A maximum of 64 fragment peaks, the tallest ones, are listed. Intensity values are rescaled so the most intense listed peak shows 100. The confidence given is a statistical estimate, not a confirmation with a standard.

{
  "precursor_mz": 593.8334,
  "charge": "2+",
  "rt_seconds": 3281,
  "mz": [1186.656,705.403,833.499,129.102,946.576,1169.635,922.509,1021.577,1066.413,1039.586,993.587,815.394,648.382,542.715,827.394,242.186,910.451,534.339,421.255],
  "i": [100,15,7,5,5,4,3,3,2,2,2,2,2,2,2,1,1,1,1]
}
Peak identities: 421.255 [y3], 534.339 [y4], 648.382 [y5], 705.403 [y6], 833.499 [y7], 946.576 [y8], 922.509 [b8], 1021.577 [b9], 993.587 [a9], 1186.656 [parent]
Best match: [Gln->pyro-Glu]-QELKGNIRVF - very strong
Calculated monoisotopic mass: 1185.6506 Da | Backbone bonds with an ion: 8 of 9 | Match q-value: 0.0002 | Protein: Kinesin-like protein KIFC1 (KIFC1, Q9BW19) | Protein positions: 305-314 | Species: Homo sapiens | Precursor neutral mass: 1185.652 Da | Stretches of unproven order: Q1-E2

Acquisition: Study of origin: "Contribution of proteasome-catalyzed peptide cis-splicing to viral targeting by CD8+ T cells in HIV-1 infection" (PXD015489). The sample was taken from Homo sapiens. The sample: strain: C8166; material: T cell line cells; treatment: uninfected; extract: HLA class I-bound peptides (W6/32 immunoprecipitation). The peptides were analyzed without enzymatic digestion. Run on Orbitrap Fusion Lumos.